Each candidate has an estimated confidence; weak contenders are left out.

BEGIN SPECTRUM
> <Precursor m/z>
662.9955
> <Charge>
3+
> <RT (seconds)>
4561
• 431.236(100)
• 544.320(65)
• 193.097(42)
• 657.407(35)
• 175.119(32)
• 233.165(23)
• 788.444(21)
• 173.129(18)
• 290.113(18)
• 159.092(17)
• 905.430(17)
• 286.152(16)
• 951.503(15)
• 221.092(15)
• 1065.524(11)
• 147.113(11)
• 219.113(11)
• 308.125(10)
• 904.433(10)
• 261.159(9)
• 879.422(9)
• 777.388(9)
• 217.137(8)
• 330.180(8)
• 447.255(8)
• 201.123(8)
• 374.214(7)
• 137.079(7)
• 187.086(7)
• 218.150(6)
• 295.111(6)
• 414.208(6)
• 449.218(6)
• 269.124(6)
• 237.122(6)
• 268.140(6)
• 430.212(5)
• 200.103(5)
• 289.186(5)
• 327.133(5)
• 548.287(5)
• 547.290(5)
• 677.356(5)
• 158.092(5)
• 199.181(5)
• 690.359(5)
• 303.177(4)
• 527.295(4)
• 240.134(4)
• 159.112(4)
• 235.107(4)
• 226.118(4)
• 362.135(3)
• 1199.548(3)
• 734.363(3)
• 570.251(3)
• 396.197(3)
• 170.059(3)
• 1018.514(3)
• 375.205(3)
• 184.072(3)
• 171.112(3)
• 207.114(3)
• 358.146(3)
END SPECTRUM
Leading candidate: VWKENDTYYMLLGAQR
Reliability: 0.98
Alternative assignments: n/a
Chemical formula: C90H135N23O26S
Monoisotopic mass: 1985.9669 Da
Error: -1.1 ppm
Share of listed intensity explained: 50%
Bonds covered: 9 of 15
Precursor neutral mass: 1985.965 Da
Order not shown by the fragments: V1-W2, K3-Y8
Ions assigned:
y1-NH3: 158.092
W immonium: 159.092
internal LG: 171.112
y1: 175.119
internal AQ: 200.103
b2-H2O: 268.140
b2: 286.152
internal YM: 295.111
y2: 303.177
internal YY: 327.133
y3: 374.214
y4-NH3: 414.208
y4: 431.236
y5-NH3: 527.295
y5: 544.320
y6: 657.407
y7: 788.444
y8: 951.503
b9: 1199.548

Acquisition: Origin (species): Priestia megaterium NBRC 15308 = ATCC 14581. Recorded for this sample: strain: NBRC 15308 (ATCC 14581). Digestion enzyme: trypsin. The mass spectrometer was Q Exactive.